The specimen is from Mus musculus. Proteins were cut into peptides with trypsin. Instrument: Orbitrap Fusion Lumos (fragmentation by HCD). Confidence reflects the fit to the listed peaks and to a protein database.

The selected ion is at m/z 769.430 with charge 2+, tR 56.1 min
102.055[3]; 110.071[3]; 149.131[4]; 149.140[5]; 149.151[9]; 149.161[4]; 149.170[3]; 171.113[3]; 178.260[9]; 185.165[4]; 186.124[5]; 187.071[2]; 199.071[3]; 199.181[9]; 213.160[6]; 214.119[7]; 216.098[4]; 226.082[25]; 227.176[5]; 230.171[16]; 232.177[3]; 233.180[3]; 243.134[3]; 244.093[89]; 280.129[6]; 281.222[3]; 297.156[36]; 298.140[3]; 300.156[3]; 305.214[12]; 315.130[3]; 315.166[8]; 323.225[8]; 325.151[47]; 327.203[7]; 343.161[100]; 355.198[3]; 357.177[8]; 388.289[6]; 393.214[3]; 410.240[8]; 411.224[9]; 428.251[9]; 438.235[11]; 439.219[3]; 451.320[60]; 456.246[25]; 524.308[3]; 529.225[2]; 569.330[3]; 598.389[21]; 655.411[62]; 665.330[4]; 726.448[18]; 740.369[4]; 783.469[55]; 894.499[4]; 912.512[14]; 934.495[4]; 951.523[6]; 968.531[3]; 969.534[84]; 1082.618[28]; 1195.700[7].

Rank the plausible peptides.
ENVLIGEGAGFK[TMTpro]
How sure: 99%

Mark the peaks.
y1 at 451.32; y2 at 598.39; y3 at 655.41; y4 at 726.45; y5 at 783.47; y6 at 912.51; y7 at 969.53; y8 at 1082.62; y9 at 1195.70; b2 at 244.09; b3 at 343.16; b4 at 456.25; b5 at 569.33; y6-H2O at 894.50; y7-H2O at 951.52; b2-H2O at 226.08; b3-H2O at 325.15; b4-H2O at 438.24; b4-NH3 at 439.22; a1 at 102.06; a2 at 216.10; a3 at 315.17; a4 at 428.25; IG internal at 171.11; VL-CO internal at 185.17; NV-CO internal at 186.12; GE internal at 187.07; LI-CO internal at 199.18; VL internal at 213.16; NV internal at 214.12; LI internal at 227.18; IGE internal at 300.16; GEGA internal at 315.13; NVL internal at 327.20; IGEG internal at 357.18; cleaved tag at 305.21

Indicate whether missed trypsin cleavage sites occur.
It has none.

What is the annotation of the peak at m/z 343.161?
You are looking at b3 at m/z 343.161, which corresponds to the first 3 residues (ENV), charge 1+.

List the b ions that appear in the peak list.
b2, b3, b4 and b5.